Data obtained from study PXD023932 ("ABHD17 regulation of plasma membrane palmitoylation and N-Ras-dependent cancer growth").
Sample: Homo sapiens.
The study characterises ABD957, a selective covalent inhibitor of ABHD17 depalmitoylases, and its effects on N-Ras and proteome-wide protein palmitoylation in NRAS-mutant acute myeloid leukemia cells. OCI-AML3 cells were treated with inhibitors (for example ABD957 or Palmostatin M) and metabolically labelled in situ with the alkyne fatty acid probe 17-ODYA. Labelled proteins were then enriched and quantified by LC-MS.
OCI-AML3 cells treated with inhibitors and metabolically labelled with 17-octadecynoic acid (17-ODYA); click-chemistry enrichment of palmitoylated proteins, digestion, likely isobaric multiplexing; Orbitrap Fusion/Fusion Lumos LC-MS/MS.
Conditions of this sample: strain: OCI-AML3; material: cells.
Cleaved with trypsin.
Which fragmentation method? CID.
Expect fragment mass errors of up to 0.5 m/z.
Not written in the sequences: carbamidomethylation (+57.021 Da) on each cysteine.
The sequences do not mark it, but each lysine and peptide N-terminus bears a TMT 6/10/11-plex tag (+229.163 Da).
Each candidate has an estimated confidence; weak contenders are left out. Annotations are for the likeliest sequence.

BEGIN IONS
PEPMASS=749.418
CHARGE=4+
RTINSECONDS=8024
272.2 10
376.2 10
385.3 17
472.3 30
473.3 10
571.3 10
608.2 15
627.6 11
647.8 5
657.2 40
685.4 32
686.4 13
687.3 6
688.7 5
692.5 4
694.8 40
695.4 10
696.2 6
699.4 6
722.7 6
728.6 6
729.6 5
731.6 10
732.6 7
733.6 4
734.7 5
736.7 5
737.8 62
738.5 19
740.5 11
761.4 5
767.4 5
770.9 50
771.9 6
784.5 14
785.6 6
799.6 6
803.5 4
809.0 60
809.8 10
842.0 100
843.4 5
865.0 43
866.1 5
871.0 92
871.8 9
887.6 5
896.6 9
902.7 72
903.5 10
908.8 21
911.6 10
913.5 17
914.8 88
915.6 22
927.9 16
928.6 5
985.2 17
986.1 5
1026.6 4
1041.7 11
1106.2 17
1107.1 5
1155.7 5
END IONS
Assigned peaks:
y2 +PR	272.2
y3 +L	385.3
y4 +S	472.3
y5 +V	571.3
y6 +N	685.4
y7 +V	784.5
y8 +E	913.5
y9 +I	1026.6
b6++	627.6
b8++ +PE	740.5
b11++ +NLD	911.6
b11+++	608.2
b12++ +F	985.2
b12+++	657.2
b13++ +I	1041.7
b14++ +E	1106.2
b14+++	737.8
b15+++ +V	770.9
b16+++ +N	809.0
b17+++ +V	842.0
b18+++ +S	871.0
b19+++ +L	908.8
y12-H2O++	692.5
y4 M+1	473.3
y6 M+1	686.4
y7 M+1	785.6
Proposed peptide: LHEWTKPENLDFIEVNVSLPR, near certain, 99%
Mods: only the fixed ones
Explained intensity: 58%
Cleavages seen: 11 of 20
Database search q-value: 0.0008
Neutral mass: 2993.643 Da
Residues whose order the peaks leave open: L1-K6, P7-E8, N9-D11, P20-R21